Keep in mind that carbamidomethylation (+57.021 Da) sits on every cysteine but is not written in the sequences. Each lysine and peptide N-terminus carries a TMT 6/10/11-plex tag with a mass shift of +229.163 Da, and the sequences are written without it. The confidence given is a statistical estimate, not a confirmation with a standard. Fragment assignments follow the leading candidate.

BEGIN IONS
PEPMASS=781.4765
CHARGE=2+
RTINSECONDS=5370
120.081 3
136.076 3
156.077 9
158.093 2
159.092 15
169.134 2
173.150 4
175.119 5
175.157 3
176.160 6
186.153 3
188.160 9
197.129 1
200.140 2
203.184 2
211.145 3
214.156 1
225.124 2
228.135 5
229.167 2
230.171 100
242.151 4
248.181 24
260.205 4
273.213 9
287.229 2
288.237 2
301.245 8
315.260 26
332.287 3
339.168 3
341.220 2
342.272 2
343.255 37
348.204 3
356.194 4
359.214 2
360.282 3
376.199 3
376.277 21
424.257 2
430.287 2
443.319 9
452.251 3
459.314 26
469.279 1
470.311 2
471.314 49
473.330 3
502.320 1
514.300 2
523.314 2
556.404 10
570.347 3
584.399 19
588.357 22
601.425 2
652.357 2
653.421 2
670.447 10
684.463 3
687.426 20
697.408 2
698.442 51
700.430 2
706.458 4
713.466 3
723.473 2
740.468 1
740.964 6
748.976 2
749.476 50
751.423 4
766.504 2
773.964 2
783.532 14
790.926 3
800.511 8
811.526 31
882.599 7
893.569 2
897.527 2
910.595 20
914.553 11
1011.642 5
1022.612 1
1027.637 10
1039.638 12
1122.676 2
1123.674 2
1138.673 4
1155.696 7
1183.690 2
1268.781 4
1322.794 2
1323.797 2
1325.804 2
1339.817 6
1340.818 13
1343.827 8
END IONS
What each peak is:
230.171 → cleaved tag
698.442 → b_4
749.476 → parent-CH4SO^2+
471.314 → b_2
343.255 → b_1
811.526 → b_5
315.260 → a_1
459.314 → y_2-CH4SO
588.357 → y_3-CH4SO
376.277 → y_1
910.595 → b_6
687.426 → y_4-CH4SO
584.399 → b_3
783.532 → a_5
1039.638 → b_7
914.553 → y_6-CH4SO
670.447 → a_4
1027.637 → y_7-CH4SO
556.404 → a_3
443.319 → a_2
800.511 → y_5-CH4SO
1155.696 → y_8-CH4SO
882.599 → a_6
1011.642 → a_7
356.194 → int(QLN)
751.423 → y_4
341.220 → int(LNI)
523.314 → y_2
652.357 → y_3
1123.674 → b_8-CH4SO iso1
893.569 → b_6-NH3
1122.676 → b_8-CH4SO
1022.612 → b_7-NH3
469.279 → int(QLNI)
Candidate peptides: {"LQLNIVEM[+15.9949]K": "99%"}
Modifications: oxidation on M8
Formula: C64[13C]8H126N14[15N]2O19S
Theoretical neutral mass: 1560.9315 Da
Bond coverage: 8 of 8
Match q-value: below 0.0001

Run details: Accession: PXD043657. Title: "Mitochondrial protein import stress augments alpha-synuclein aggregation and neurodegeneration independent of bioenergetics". The biological source of the sample is Mus musculus. Experimental condition: material: spinal cord, Triton X-100 insoluble fraction; extract: 0.5% Triton X-100 insoluble fraction. Protease: trypsin. Source instrument: Orbitrap Fusion Lumos.